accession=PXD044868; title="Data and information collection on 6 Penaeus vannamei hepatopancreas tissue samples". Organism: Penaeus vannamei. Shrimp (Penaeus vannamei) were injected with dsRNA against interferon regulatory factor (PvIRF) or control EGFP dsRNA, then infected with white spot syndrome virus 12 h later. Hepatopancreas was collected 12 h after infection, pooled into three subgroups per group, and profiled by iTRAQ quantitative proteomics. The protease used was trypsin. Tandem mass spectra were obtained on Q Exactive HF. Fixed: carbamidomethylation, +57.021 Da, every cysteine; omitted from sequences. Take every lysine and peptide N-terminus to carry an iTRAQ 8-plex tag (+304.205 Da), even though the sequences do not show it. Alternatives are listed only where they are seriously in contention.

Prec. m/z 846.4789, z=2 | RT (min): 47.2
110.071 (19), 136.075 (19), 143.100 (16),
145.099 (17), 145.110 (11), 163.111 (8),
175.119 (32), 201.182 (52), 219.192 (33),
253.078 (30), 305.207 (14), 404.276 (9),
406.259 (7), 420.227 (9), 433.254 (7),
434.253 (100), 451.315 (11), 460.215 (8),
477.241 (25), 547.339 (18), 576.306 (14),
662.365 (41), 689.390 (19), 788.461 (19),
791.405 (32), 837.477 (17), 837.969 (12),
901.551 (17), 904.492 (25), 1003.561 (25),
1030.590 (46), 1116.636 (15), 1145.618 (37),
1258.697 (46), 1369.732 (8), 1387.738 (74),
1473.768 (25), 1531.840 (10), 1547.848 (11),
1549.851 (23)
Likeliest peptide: EIDEIVLVGGSTR
Match confidence: firm
Formula: C66[13C]7H126N19[15N]O25
Calculated mass: 1690.9408 Da
Explained intensity: 58%
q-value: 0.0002
Observed mass: 1690.943 Da
Peaks accounted for:
- 434.253: b1
- 1258.697: y12
- 1030.590: y10
- 662.365: b3
- 1145.618: y11
- 791.405: b4
- 175.119: y1
- 1003.561: b6
- 904.492: b5
- 477.241: y5
- 788.461: y8
- 689.390: y7
- 547.339: b2
- 837.477: p-H2O(2+)
- 901.551: y9
- 1116.636: b7
- 576.306: y6
- 837.969: p-NH3(2+)
- 460.215: y5-NH3
- 406.259: a1